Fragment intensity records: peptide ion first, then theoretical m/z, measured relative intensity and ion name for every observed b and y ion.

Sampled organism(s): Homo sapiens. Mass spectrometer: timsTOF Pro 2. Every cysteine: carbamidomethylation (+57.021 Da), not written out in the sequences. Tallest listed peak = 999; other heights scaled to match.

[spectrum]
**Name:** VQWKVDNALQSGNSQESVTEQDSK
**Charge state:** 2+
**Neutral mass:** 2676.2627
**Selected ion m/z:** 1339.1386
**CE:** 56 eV
m/z	相対強度	帰属
477.230	999	y4
606.273	313	y5
707.321	939	y6
756.404	444	b6
870.447	515	b7
893.421	666	y8
941.484	464	b8
1022.464	616	y9
1054.568	121	b9
1150.522	565	y10
1237.554	504	y11
1269.659	525	b11
1351.597	555	y12
1408.619	504	y13
1623.709	353	y15
1736.793	323	y16
1784.856	101	b16
1807.830	414	y17
1921.873	343	y18
1970.957	585	b18

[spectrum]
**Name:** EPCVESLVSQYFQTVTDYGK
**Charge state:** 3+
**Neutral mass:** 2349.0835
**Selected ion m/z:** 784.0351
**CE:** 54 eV
m/z	相対強度	帰属
367.198	999	y3
387.133	527	b3
482.225	721	y4
486.202	409	b4
583.272	555	y5
615.244	513	b5
682.341	527	y6
702.276	444	b6
783.388	923	y7
815.360	229	b7
911.447	645	y8
914.429	375	b8
1001.461	361	b9
1058.515	583	y9
1129.519	250	b10
1221.579	368	y10
1436.669	430	y12

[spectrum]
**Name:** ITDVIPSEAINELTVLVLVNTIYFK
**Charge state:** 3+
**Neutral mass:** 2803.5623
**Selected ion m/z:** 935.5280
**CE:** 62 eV
m/z	相対強度	帰属
294.181	631	y2
330.166	999	b3
393.213	598	y6^2
429.234	410	b4
457.245	491	y3
542.318	876	b5
570.329	450	y4
671.376	450	y5
785.419	647	y6
855.446	270	b8
884.488	467	y7
926.483	262	b9
997.572	761	y8
1096.640	950	y9
1153.610	442	b11
1209.724	679	y10
1308.793	418	y11
1409.840	573	y12

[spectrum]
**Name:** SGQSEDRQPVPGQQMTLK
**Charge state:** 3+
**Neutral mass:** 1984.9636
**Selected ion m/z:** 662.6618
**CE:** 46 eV
m/z	相対強度	帰属
260.197	239	y2
360.151	252	b4
361.245	312	y3
380.665	418	b7^2
403.215	159	y7^2
444.694	269	b8^2
451.742	193	y8^2
489.194	242	b5
492.285	349	y4
620.344	495	y5
748.402	249	y6
749.396	345	y13^2
760.322	999	b7
805.424	405	y7
813.370	378	b15^2
813.917	103	y14^2
857.433	193	y15^2
888.381	817	b8
902.476	873	y8
985.433	259	b9
1001.545	30	y9
1084.502	169	b10
1098.598	256	y10
1366.635	90	b13
1497.784	232	y13